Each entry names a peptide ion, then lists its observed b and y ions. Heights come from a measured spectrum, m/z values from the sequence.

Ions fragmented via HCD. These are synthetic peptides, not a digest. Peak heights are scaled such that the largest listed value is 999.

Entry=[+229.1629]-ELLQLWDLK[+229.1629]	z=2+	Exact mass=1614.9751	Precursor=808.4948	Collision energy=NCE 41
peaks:
359.213 999 (b(1)), 376.276 450 (y(1)), 472.297 819 (b(2)), 489.360 879 (y(2)), 585.381 619 (b(3)), 604.387 270 (y(3))
713.440 799 (b(4)), 790.466 310 (y(4)), 826.524 280 (b(5)), 903.550 180 (y(5)), 1012.603 50 (b(6)), 1031.609 80 (y(6))
1127.630 240 (b(7)), 1144.693 60 (y(7)), 1240.714 30 (b(8)), 1257.777 40 (y(8))
$$$$

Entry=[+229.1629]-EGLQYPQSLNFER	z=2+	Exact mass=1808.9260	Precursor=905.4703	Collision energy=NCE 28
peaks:
175.119 400 (y(1)), 304.162 30 (y(2)), 359.213 390 (b(1)), 416.234 110 (b(2)), 451.230 80 (y(3)), 529.318 390 (b(3))
565.273 90 (y(4)), 657.377 639 (b(4)), 678.357 40 (y(5)), 765.389 100 (y(6)), 820.440 999 (b(5)), 990.500 749 (y(8))
1132.584 80 (b(8)), 1153.564 300 (y(9)), 1245.668 90 (b(9)), 1281.622 230 (y(10)), 1359.711 70 (b(10)), 1451.728 220 (y(12))
1635.822 90 (b(12))
$$$$

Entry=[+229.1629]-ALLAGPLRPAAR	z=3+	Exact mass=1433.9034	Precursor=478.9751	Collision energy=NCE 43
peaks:
175.119 619 (y(1)), 207.627 40 (y(4)(2+)), 246.156 40 (y(2)), 285.677 30 (y(5)(2+)), 301.207 629 (b(1)), 317.193 70 (y(3))
390.746 60 (y(7)(2+)), 414.246 659 (y(4)), 414.291 999 (b(2)), 419.256 70 (y(8)(2+)), 454.775 80 (y(9)(2+)), 511.317 130 (y(10)(2+))
527.375 799 (b(3)), 567.859 110 (y(11)(2+)), 595.385 30 (b(10)(2+)), 598.413 330 (b(4)), 630.903 20 (b(11)(2+)), 655.434 589 (b(5))
908.542 70 (y(9))
$$$$

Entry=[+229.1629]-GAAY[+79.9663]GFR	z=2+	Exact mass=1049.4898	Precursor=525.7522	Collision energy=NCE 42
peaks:
175.119 999 (y(1)), 287.192 210 (b(1)), 322.187 100 (y(2)), 358.229 360 (b(2)), 379.209 80 (y(3)), 429.266 689 (b(3))
622.238 50 (y(4)), 672.296 320 (b(4)), 693.276 100 (y(5)), 729.317 480 (b(5)), 764.313 110 (y(6))
$$$$

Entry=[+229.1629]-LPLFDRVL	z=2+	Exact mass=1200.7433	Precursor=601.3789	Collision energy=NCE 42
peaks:
132.102 30 (y(1)), 231.170 230 (y(2)), 343.254 999 (b(1)), 387.271 669 (y(3)), 440.307 70 (b(2)), 486.297 210 (b(6)(2+))
502.298 60 (y(4)), 553.391 529 (b(3)), 649.367 100 (y(5)), 700.460 170 (b(4)), 762.451 150 (y(6)), 815.486 270 (b(5))
859.504 999 (y(7))
$$$$

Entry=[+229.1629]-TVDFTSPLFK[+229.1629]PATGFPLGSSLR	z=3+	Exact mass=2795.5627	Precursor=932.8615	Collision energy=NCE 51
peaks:
175.119 310 (y(1)), 288.203 50 (y(2)), 331.218 420 (b(1)), 375.235 50 (y(3)), 430.286 170 (b(2)), 462.267 30 (y(4))
519.289 70 (y(5)), 545.313 999 (b(3)), 632.373 20 (y(6)), 692.382 180 (b(4)), 729.425 90 (y(7)), 793.429 120 (b(5))
797.966 20 (b(10)(2+)), 876.494 20 (y(8)), 880.461 90 (b(6)), 933.515 40 (y(9)), 1034.563 10 (y(10)), 1090.598 20 (b(8))
1105.600 20 (y(11)), 1202.653 50 (y(12))
$$$$

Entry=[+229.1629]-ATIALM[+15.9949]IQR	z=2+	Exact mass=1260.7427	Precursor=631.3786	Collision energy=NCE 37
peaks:
175.119 545 (y(1)), 301.207 318 (b(1)), 303.178 91 (y(2)), 402.255 318 (b(2)), 416.262 136 (y(3)), 515.339 363 (b(3))
586.376 999 (b(4)), 699.460 818 (b(5)), 846.496 182 (b(6))
$$$$

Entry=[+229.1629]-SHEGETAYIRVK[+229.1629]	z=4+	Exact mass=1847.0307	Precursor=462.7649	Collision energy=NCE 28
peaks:
227.634 380 (b(2)(2+)), 292.156 470 (b(3)(2+)), 316.226 40 (y(3)(2+)), 317.202 70 (b(1)), 320.666 340 (b(4)(2+)), 360.564 20 (y(7)(3+))
372.768 110 (y(4)(2+)), 376.276 360 (y(1)), 385.188 380 (b(5)(2+)), 435.711 80 (b(6)(2+)), 454.261 719 (b(2)), 471.230 80 (b(7)(2+))
475.344 70 (y(2)), 489.819 500 (y(6)(2+)), 491.595 20 (b(11)(3+)), 511.286 20 (y(11)(3+)), 540.342 789 (y(7)(2+)), 552.762 30 (b(8)(2+))
583.304 40 (b(3)), 604.864 280 (y(8)(2+)), 633.374 999 (y(9)(2+)), 640.325 30 (b(4)), 697.896 220 (y(10)(2+)), 769.368 20 (b(5))
$$$$

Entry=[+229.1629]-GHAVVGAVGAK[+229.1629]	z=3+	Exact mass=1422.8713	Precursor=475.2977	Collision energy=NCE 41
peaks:
212.629 440 (b(2)(2+)), 248.147 679 (b(3)(2+)), 287.192 40 (b(1)), 297.682 320 (b(4)(2+)), 347.216 110 (b(5)(2+)), 366.234 30 (y(6)(2+))
375.727 200 (b(6)(2+)), 376.276 460 (y(1)), 411.245 30 (b(7)(2+)), 424.251 869 (b(2)), 447.313 220 (y(2)), 495.288 999 (b(3))
504.334 999 (y(3)), 594.356 340 (b(4)), 603.403 160 (y(4)), 674.440 40 (y(5)), 693.424 50 (b(5)), 731.461 190 (y(6))
750.446 130 (b(6)), 821.483 30 (b(7)), 830.530 30 (y(7))
$$$$

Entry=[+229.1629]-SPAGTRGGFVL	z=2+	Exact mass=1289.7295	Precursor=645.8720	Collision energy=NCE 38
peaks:
132.102 60 (y(1)), 231.170 230 (y(2)), 317.202 999 (b(1)), 400.235 160 (b(6)(2+)), 414.255 10 (b(2)), 428.746 30 (b(7)(2+))
457.256 30 (b(8)(2+)), 485.292 130 (b(3)), 487.775 20 (y(10)(2+)), 530.790 180 (b(9)(2+)), 542.314 110 (b(4)), 580.325 160 (b(10)(2+))
643.361 120 (b(5)), 648.383 30 (y(6)), 749.430 10 (y(7)), 806.452 70 (y(8)), 877.489 60 (y(9)), 913.505 10 (b(8))
974.542 649 (y(10)), 1060.574 20 (b(9))
$$$$

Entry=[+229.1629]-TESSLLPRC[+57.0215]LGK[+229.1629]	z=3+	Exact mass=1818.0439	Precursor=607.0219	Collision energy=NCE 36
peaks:
331.218 143 (b(1)), 376.276 143 (y(1)), 433.297 571 (y(2)), 460.260 285 (b(2)), 480.287 285 (y(6)(2+)), 546.381 285 (y(3))
557.327 285 (b(8)(2+)), 634.325 571 (b(4)), 680.403 571 (y(10)(2+)), 706.412 571 (y(4)), 744.924 285 (y(11)(2+)), 747.409 999 (b(5))
860.493 714 (b(6))
$$$$